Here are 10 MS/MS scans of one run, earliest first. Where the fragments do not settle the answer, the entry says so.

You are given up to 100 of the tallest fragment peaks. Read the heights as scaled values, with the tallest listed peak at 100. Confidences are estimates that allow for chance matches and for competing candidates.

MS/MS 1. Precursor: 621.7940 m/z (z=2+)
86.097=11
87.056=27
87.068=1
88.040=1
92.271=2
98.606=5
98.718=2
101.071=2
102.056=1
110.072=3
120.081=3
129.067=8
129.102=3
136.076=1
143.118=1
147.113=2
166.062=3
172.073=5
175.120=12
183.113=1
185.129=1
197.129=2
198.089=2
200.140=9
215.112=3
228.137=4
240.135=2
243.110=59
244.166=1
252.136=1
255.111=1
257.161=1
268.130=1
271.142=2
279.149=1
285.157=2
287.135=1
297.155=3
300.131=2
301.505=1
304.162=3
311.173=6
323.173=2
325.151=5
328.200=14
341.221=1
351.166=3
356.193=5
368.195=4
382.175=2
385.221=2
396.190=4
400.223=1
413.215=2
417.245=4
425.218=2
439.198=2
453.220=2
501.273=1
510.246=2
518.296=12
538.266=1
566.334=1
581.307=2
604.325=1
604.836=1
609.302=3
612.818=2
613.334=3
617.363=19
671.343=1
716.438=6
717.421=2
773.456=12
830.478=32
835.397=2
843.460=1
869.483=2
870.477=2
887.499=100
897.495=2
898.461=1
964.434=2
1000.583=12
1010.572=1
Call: none found

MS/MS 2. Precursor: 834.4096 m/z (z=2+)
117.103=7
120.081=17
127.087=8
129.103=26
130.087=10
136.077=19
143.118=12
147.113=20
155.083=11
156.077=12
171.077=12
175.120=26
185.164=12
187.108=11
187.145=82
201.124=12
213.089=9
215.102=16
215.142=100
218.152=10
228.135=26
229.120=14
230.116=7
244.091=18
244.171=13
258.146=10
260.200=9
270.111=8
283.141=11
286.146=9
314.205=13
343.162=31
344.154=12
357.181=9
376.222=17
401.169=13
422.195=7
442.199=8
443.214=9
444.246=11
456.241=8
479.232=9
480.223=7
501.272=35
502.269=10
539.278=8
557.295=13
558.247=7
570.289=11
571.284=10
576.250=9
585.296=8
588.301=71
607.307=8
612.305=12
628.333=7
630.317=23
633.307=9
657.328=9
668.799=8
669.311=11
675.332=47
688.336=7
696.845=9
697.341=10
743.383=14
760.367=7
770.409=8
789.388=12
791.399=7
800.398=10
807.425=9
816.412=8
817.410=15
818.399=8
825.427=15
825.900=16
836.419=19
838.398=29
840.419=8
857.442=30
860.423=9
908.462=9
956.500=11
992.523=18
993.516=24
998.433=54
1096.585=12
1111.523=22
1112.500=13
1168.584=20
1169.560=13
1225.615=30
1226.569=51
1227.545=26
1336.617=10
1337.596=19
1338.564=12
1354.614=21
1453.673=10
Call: TLVQDIC[+57.0215]YSPDTQK [secure]
Calculated mass: 1666.7872 Da
Mass error: +10.4 ppm
Cleavages seen: 9 of 13
Taxon: Homo sapiens
Residues the ladder does not order: T1-L2, Q4-D5, P10-D11, T12-Q13
Ion assignments:
215.14 → b2
187.15 → a2
588.30 → y5
998.43 → y8
675.33 → y6
343.16 → int(VQD)
838.40 → y7
129.10 → y1-H2O
1111.52 → y9
1354.61 → y11
147.11 → y1
1337.60 → y11-NH3
136.08 → immonium Y
376.22 → y3
825.90 → prec-NH3++
557.30 → b5
314.21 → b3
401.17 → int(SPDT)
570.29 → y5-H2O
1453.67 → y12
258.15 → y2-NH3
130.09 → y1-NH3
1336.62 → y11-H2O
571.28 → y5-NH3
357.18 → int(QDI)
657.33 → y6-H2O
668.80 → y11-H2O++
442.20 → int(PDTQ)
539.28 → b5-H2O

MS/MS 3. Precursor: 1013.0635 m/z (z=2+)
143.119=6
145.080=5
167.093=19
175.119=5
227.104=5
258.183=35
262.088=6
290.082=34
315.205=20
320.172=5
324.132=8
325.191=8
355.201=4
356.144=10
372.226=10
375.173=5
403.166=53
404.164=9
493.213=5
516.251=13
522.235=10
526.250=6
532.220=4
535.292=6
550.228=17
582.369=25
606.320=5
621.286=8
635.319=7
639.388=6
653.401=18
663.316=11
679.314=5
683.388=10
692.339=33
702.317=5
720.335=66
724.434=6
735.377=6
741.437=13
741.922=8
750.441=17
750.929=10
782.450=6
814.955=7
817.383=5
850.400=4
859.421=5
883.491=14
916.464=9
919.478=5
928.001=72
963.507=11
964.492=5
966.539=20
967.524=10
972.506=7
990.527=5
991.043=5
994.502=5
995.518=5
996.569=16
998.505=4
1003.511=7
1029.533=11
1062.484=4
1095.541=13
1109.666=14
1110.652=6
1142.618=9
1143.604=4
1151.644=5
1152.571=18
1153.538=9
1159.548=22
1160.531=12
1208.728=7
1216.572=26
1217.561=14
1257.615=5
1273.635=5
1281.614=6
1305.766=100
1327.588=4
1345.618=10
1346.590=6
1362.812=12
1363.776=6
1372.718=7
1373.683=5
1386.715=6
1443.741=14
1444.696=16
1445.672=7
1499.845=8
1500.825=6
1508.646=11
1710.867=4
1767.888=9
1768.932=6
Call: VAPEEH[+57.0215]PILLTEAPLNPK [uncertain]
Ion assignments:
1305.77 → y12
928.00 → y16++
720.34 → b6
692.34 → a6
653.40 → y12++
550.23 → int(PEEH[+57.0215])
750.44 → y13++
741.44 → y13-H2O++
963.51 → y17++
356.14 → int(PEE)
741.92 → y13-NH3++
1499.85 → y13
1208.73 → y11
814.96 → y14++
639.39 → y6
1386.72 → b12
526.25 → b5
143.12 → a2
919.48 → y16-NH3++
702.32 → b6-H2O
817.38 → b7

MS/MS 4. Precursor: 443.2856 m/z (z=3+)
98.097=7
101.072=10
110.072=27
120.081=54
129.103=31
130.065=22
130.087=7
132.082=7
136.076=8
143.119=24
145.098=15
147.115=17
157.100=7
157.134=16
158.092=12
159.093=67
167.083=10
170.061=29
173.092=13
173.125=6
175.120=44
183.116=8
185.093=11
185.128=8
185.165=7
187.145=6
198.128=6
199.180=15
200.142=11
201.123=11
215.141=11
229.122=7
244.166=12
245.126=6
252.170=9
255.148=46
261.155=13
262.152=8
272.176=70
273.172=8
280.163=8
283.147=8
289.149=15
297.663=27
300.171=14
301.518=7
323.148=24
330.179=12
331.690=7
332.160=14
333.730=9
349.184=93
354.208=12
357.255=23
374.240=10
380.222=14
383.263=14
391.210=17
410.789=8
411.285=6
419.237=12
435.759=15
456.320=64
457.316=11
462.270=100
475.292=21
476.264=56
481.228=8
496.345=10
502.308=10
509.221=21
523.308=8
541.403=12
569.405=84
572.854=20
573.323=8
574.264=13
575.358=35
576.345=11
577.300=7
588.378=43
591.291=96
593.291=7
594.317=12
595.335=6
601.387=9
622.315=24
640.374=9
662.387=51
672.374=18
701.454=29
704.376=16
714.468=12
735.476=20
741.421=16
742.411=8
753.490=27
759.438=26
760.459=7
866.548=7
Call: TK[+14.0157]LVLPSLISSR [probable]
Calculated mass: 1326.8235 Da
Mass error: +8.6 ppm
Cleavages seen: 10 of 11
Taxon: Homo sapiens
Residues the ladder does not order: T1-K2
Ion assignments:
462.27 → y4
349.18 → y3
569.41 → b5
456.32 → b4
662.39 → y6
175.12 → y1
575.36 → y5
753.49 → b7
759.44 → y7
357.26 → b3
735.48 → b7-H2O
380.22 → y7++
332.16 → y3-NH3
158.09 → y1-NH3
244.17 → b2
333.73 → b6++
742.41 → y7-NH3
262.15 → y2
245.13 → y2-NH3

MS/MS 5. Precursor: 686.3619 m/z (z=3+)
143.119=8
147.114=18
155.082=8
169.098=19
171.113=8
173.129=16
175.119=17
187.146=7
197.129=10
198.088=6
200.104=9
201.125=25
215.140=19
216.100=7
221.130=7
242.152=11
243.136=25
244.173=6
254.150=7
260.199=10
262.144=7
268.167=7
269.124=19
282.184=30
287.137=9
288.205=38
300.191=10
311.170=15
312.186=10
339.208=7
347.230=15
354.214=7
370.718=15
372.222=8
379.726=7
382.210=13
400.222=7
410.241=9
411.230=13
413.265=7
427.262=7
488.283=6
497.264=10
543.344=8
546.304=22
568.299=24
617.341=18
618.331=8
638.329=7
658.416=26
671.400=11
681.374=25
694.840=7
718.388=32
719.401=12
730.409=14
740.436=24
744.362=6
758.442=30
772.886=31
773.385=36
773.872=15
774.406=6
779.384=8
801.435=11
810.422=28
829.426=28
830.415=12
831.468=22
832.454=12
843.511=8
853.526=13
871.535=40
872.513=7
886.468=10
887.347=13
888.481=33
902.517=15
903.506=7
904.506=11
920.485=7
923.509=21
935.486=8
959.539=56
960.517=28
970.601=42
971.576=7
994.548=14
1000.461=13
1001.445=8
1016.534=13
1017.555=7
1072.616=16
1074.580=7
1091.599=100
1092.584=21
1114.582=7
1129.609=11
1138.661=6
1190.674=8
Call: AGASIIGVNC[+57.0215]H[+57.0215]FDPTISLK [outside chance]
Ion assignments:
773.39 → y13++ 13C
772.89 → y13++
829.43 → y14++
658.42 → y6
269.12 → b4-H2O
147.11 → y1
347.23 → y3
382.21 → b5-H2O
260.20 → y2
287.14 → b4
200.10 → b3
400.22 → b5
694.84 → y11++
920.49 → y16-H2O++
1114.58 → y9

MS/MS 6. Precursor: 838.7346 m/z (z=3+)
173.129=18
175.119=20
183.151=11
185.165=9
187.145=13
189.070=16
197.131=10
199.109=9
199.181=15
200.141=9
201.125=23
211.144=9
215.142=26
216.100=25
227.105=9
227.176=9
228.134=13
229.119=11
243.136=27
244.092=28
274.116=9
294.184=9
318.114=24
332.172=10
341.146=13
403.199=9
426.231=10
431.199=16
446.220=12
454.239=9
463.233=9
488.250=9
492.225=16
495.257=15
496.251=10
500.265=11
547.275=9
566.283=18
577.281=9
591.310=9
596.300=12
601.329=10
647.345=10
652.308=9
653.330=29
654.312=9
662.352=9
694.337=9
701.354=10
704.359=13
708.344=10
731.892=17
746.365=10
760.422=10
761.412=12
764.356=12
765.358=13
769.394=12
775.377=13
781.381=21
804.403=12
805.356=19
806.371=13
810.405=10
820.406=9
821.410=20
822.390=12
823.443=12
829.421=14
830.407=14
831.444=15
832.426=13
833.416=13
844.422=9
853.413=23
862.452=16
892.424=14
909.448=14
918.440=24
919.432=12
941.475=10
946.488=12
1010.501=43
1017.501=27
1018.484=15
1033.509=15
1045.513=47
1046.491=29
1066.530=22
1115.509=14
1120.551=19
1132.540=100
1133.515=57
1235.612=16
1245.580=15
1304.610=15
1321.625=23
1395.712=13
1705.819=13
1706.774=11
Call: NFNK[+14.0157]DGDLVDWWTQQSASNFK [uncertain] / NFNKD[+14.0157]GDLVDWWTQQSASNFK [outside chance] / NFNKDGD[+14.0157]LVDWWTQQSASNFK [outside chance]
The peaks do not settle the modification site.
Taxon: Homo sapiens
Ion assignments (first sequence):
1132.54 → b10
1010.50 → y9
653.33 → y6
1017.50 → b9
918.44 → b8
781.38 → y7
805.36 → b7
495.26 → y4
909.45 → y8
1115.51 → b10-NH3
892.42 → y8-NH3
764.36 → y7-NH3
446.22 → y8-H2O++
500.27 → b4-H2O
294.18 → y2

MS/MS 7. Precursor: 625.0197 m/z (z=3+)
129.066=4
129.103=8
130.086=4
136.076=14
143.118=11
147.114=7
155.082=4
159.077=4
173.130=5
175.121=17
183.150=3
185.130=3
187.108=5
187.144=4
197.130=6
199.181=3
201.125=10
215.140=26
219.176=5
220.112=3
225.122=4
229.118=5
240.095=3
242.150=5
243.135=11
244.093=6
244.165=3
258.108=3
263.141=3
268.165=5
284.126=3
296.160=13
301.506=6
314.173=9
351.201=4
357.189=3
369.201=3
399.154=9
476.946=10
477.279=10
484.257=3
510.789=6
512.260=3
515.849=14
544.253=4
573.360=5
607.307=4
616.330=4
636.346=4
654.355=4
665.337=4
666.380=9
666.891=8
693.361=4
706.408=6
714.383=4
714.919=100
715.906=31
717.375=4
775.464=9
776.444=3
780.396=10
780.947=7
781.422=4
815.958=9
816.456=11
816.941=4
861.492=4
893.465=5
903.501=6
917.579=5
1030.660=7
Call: ELAMPGEDLK[+14.0157]FNLILR [favoured]
Ion assignments:
714.92 → y12++
215.14 → a2
175.12 → y1
515.85 → y8++
296.16 → b3-H2O
816.46 → y14++ 13C
243.14 → b2
201.13 → int(DL-CO)
399.15 → int(PGED)
666.38 → y11++
815.96 → y14++
314.17 → b3
706.41 → y12-NH3++
229.12 → int(DL)
573.36 → y9++
155.08 → int(PG)
225.12 → b2-H2O
654.36 → int(PGEDLK[+14.0157])
284.13 → int(PGE)
185.13 → int(LA)

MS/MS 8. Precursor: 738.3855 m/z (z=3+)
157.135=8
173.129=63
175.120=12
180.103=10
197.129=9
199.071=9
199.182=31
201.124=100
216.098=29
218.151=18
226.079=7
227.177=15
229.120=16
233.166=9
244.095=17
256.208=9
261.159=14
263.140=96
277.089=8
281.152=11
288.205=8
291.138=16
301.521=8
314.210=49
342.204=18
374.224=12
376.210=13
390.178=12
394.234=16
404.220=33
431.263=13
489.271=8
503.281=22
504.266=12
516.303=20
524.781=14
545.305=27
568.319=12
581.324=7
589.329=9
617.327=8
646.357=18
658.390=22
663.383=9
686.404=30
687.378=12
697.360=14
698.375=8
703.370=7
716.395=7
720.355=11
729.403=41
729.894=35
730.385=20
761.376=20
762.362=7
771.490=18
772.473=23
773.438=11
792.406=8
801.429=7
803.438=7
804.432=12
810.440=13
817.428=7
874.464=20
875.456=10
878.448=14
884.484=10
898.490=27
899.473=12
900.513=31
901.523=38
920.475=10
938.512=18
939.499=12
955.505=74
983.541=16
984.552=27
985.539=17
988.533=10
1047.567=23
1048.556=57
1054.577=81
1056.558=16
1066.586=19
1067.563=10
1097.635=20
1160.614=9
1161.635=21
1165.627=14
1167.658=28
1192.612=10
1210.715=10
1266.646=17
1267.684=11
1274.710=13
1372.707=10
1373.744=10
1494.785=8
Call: NENTFLDLTVQQIEH[+57.0215]LNK [outside chance]
Ion assignments:
1048.56 → y8-H2O
216.10 → a2
938.51 → y7
985.54 → y16++
244.10 → b2
261.16 → y2
697.36 → y5
1165.63 → y9
524.78 → y8-H2O++
810.44 → y6
804.43 → y13++
568.32 → y4
1494.79 → y12
226.08 → b2-H2O

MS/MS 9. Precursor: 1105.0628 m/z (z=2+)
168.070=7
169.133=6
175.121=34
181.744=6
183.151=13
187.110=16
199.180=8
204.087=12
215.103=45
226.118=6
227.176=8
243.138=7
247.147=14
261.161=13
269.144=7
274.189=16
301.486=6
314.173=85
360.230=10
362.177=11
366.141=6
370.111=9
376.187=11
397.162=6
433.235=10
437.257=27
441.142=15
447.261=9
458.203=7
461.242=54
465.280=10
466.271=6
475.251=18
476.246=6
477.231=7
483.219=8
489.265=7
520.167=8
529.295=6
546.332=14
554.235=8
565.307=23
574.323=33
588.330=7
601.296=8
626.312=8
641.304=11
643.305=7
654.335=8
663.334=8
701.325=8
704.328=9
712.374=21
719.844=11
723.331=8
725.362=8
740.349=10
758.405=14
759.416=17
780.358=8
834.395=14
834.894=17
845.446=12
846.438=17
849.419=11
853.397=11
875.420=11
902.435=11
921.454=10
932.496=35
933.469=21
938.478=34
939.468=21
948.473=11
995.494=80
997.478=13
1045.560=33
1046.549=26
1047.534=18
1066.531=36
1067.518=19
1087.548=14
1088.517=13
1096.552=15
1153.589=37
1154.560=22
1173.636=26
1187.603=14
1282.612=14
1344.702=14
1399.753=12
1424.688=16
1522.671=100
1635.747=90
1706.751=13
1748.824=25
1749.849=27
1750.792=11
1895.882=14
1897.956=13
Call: DVVFLID[-18.0106]GSQSAGPEFQYVR [favoured] / DVVFLIDGS[-18.0106]QSAGPEFQYVR [outside chance] / DVVFLIDGSQS[-18.0106]AGPEFQYVR [outside chance]
The peaks do not settle the modification site.
Taxon: Homo sapiens
Ion assignments (first sequence):
1522.67 → y14
1635.75 → y15
314.17 → b3
995.49 → y8
461.24 → b4
215.10 → b2
1066.53 → y9
938.48 → y7
175.12 → y1
574.32 → b5
437.26 → y3
565.31 → y4
712.37 → y5
939.47 → y17-H2O++
1047.53 → y19++
274.19 → y2
187.11 → a2
1096.55 → prec-NH3++
546.33 → a5
261.16 → int(FL)
948.47 → y17++
641.30 → y11++
360.23 → int(VFL)
921.45 → y7-NH3
704.33 → y13-H2O++
199.18 → int(LI-CO)
227.18 → int(LI)
226.12 → int(AGP)

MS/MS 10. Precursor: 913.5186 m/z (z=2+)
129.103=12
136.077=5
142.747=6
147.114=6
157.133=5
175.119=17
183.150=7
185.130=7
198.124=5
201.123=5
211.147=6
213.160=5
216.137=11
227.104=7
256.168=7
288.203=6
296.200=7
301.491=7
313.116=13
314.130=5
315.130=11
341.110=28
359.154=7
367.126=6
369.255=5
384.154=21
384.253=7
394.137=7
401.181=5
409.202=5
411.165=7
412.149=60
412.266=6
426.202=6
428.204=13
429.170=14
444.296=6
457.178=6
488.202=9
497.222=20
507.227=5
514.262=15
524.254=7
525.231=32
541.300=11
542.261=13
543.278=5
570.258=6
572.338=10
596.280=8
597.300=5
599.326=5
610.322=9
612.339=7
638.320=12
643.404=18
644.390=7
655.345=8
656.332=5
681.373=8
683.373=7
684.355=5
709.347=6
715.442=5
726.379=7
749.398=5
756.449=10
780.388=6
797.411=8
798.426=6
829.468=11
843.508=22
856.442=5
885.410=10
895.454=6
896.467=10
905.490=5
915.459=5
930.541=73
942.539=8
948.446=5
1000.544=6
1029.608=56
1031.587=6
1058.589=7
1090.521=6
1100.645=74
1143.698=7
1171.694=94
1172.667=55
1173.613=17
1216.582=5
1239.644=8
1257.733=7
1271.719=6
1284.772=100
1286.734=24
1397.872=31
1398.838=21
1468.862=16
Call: NDGAAILAAVSSIAQK[+27.9949]IR [probable]
Calculated mass: 1825.0058 Da
Mass error: +9.2 ppm
Cleavages seen: 11 of 17
Taxon: Homo sapiens
Residues the ladder does not order: N1-A4, S12-Q15
Ion assignments:
1284.77 → y12
1171.69 → y11
1100.65 → y10
930.54 → y8
412.15 → b5-NH3
1029.61 → y9
525.23 → b6-NH3
1397.87 → y13
341.11 → b4-NH3
843.51 → y7
175.12 → y1
1468.86 → y14
514.26 → a6
429.17 → b5
542.26 → b6
638.32 → b7-NH3
315.13 → int(DGAA)
896.47 → b10
797.41 → b9
655.35 → b7
524.25 → b6-H2O
411.17 → b5-H2O
185.13 → int(AI)
726.38 → b8
256.17 → int(AAI)
709.35 → b8-NH3
288.20 → y2
444.30 → y3
780.39 → b9-NH3
157.13 → int(AI-CO)
201.12 → int(SI)
401.18 → a5

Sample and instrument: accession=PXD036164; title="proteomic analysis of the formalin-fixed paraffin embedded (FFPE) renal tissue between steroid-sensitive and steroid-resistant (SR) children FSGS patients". Sample from Homo sapiens. Experimental condition: material: kidney biopsy, formalin-fixed paraffin-embedded; clinical group: focal segmental glomerulosclerosis (children). Cleaved with trypsin. Mass spectrometer: Q Exactive HF. Fragmentation method: HCD.